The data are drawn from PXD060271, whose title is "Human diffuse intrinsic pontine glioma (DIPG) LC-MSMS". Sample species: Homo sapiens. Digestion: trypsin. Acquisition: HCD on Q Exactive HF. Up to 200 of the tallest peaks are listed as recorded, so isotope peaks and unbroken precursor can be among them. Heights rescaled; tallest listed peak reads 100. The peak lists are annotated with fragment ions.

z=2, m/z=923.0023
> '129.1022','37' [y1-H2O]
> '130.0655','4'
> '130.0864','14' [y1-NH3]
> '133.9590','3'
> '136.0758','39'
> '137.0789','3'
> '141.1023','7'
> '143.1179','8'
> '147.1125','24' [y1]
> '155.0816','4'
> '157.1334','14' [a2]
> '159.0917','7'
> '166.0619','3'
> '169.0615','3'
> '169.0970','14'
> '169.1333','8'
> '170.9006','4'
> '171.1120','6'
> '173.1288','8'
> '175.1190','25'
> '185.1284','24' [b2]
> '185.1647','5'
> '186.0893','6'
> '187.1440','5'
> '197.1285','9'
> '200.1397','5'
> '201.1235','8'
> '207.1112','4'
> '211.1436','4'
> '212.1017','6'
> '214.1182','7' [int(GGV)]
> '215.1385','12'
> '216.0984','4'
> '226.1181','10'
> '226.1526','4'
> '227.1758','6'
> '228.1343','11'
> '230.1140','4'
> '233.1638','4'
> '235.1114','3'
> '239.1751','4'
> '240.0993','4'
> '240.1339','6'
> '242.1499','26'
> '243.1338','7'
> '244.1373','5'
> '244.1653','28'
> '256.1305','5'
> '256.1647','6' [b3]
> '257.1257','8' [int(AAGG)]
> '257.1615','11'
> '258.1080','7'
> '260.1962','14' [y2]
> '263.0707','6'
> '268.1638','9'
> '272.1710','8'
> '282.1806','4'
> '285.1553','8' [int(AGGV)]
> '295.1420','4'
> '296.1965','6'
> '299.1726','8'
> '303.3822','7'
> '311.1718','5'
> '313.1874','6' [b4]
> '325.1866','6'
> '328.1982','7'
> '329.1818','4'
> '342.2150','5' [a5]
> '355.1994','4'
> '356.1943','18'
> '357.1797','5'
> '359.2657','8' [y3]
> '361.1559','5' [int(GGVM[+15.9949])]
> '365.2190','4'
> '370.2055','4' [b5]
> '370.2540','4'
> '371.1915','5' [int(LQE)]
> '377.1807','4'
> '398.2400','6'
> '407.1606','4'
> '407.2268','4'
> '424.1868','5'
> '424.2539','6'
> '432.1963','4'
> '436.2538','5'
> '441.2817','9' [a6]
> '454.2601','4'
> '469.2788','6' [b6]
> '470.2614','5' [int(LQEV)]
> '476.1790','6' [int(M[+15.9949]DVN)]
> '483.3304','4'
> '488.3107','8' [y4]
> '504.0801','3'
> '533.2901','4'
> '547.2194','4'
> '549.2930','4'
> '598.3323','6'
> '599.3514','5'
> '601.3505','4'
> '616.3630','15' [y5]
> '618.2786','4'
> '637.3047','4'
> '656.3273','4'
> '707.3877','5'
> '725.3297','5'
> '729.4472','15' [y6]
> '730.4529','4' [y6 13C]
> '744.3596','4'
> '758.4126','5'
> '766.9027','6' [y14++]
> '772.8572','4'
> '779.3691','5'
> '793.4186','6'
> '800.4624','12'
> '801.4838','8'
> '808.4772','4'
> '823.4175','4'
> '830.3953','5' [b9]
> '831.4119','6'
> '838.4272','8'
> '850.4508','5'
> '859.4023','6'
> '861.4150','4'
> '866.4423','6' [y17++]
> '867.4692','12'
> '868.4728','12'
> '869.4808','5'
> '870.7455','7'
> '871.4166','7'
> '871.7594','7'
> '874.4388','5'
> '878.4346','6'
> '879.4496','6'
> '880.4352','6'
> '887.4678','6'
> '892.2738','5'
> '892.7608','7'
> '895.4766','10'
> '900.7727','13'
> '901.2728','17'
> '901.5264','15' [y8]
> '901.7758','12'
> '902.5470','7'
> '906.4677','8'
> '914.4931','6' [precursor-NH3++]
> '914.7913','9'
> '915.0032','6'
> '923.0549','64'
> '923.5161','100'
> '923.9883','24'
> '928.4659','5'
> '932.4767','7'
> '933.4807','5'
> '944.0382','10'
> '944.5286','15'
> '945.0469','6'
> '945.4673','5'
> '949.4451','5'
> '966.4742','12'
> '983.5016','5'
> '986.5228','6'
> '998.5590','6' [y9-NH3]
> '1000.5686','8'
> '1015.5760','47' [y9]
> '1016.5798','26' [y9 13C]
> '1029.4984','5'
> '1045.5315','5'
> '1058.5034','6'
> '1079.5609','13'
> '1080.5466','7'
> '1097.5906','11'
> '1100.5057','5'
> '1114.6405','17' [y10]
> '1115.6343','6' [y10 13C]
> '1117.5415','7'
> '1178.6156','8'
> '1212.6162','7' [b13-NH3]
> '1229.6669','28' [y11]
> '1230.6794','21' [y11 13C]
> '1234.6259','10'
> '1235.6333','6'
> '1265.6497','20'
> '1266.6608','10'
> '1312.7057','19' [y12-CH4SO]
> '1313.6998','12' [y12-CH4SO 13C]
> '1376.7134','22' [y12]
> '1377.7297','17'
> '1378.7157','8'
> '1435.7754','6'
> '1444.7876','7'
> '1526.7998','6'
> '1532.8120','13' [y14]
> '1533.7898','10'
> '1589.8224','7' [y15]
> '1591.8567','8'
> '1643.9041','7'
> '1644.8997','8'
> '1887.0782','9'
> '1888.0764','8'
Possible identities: {"IAAGGVM[+15.9949]DVNTALQEVLK": "99%"}
Modified residues: oxidation on M7 | Elemental formula: C79H137N21O27S | Precursor error: +10.1 ppm | Share of listed intensity explained: 29% | Source protein: Small ribosomal subunit protein eS12 (RPS12, P25398) | Residues: 6-23 | Taxon: Homo sapiens | Neutral mass: 1843.990 Da | Order taken from the database: T11-A12